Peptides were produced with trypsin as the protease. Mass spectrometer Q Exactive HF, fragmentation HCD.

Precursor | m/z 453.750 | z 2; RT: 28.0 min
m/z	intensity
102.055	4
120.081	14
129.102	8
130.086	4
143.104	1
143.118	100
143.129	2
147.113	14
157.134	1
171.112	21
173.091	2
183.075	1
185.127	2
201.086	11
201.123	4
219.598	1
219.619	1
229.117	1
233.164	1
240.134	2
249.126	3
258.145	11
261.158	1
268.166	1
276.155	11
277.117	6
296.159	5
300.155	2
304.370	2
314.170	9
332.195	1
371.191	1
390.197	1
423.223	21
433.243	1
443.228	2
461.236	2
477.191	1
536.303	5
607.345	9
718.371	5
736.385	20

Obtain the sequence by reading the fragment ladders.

A neutral mass of 905.485 Da follows from the precursor at m/z 453.750 with charge 2+.

y ions read from the C-terminal end; the starting point is water plus a proton (19.018):
y1 147.113: +128.095 = K
y2 276.155: +129.042 = E
y3 423.223: +147.068 = F
y4 536.303: +113.080 = L/I
y5 607.345: +71.042 = A
y6 736.385: +129.040 = E
Going from the last y ion to the whole peptide (MH+): 170.11 = a gap that may be A + V, or G + L/I (this step gives no order)

Start at 1.007 (a proton) and follow the b series from the N-terminus:
b2 171.112: +170.105 = a gap that may be A + V, or G + L/I (this step gives no order)
b3 300.155: +129.043 = E
b4 371.191: +71.036 = A

Together the steps give [170.105 Da]EALFEK, with each open stretch written as its mass. Any L could be I.

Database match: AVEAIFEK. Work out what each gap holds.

170.105: AV, 170.106 by calculation
Total: 905.486 Da calculated, 905.485 Da from the precursor.

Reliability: secure
Assignments: y1 +K (147.113); y2 +E (276.155); y3 +F (423.223); y4 +I (536.303); y5 +A (607.345); y6 +E (736.385); b2 +AV (171.112); b3 +E (300.155); b4 +A (371.191); y1-H2O (129.102); y1-NH3 (130.086); y2-H2O (258.145); y6-H2O (718.371); a2 (143.118); internal-AI-CO (157.134); internal-EA-CO (173.091); internal-EA-H2O (183.075); internal-AI (185.127); internal-EA (201.086); internal-VE-CO (201.123); internal-VE (229.117); internal-IF-CO (233.164); internal-IF (261.158); internal-FE (277.117); internal-EAI-H2O (296.159); internal-EAI (314.170); internal-AIF (332.195); internal-EAIF (461.236); immonium E (102.055); immonium F (120.081)